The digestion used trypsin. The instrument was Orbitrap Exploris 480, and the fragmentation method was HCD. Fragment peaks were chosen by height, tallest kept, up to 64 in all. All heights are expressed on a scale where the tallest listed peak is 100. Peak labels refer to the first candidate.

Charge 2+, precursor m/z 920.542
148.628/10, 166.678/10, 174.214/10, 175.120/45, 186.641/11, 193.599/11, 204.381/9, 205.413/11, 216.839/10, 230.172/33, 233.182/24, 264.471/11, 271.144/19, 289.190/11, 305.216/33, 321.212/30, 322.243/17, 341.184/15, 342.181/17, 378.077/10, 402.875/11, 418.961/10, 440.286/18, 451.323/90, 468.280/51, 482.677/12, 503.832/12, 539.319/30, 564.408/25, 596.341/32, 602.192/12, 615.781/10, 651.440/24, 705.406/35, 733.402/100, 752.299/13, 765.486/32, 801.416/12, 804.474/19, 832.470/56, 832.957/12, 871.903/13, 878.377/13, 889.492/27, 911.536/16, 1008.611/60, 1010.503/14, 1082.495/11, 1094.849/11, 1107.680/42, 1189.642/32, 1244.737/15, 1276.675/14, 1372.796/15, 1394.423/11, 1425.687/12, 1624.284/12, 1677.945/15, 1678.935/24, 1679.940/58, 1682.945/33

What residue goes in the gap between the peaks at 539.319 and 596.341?
Subtraction gives 57.022, which matches the residue mass of glycine (G) (57.021).

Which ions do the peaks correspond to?
305.22: tag ion, 440.29: a1, 451.32: y1, 468.28: b1, 539.32: b2, 564.41: y2, 596.34: b3, 651.44: y3, 705.41: a4, 733.40: b4, 765.49: y4, 804.47: a5, 832.47: b5, 889.49: b6, 911.54: precursor-H2O^2, 1008.61: y7, 1107.68: y8, 1189.64: b9, 1244.74: y9, 1276.68: b10, 1372.80: y11

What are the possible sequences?
(tmtpro)-YAGHVGSVNSIK(tmtpro)
Estimated probability: 0.99
Other possibilities: n/a

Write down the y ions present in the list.
y1, y2, y3, y4, y7, y8, y9 and y11.

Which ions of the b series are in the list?
b1, b2, b3, b4, b5, b6, b9 and b10.